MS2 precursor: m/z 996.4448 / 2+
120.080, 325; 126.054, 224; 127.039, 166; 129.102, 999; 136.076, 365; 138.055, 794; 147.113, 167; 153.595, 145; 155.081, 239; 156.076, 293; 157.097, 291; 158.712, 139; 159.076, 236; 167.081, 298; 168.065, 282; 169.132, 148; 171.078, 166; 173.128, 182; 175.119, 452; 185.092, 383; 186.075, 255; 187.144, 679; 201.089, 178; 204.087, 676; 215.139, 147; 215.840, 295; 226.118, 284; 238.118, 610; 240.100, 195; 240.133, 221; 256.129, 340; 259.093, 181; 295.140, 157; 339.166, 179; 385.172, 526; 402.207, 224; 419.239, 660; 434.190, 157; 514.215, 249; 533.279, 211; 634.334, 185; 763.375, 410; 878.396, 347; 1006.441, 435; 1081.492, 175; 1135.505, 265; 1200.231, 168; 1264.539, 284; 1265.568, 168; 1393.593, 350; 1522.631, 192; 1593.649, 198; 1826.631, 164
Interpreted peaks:
175.119,y1+
419.239,y3+
533.279,y4+
634.334,y5+
763.375,y6+
878.396,y7+
1006.441,y8+
1135.505,y9+
1264.539,y10+
1393.593,y11+
1522.631,y12+
1593.649,y13+
215.139,b2+
402.207,y3-NH3+
187.144,a2+
238.118,internal PSA-H2O
256.129,internal PSA
385.172,internal PSAE
514.215,internal PSAEE
120.080,immonium F
Top candidate: TIPSAEEEEQDETNPFR (confidence 99%)
Mods: none | Molecular formula: C83H126N22O35 | Monoisotopic mass: 1990.8756 Da | Precursor error: -0.3 ppm | Intensity explained: 44% | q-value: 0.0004

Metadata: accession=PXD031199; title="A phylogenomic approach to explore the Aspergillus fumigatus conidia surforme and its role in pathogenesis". Experimental condition: material: conidial surface peptides (trypsin shaving); medium: potato dextrose agar. Protease for the digest: trypsin. Measurements were performed with Q Exactive HF as the instrument.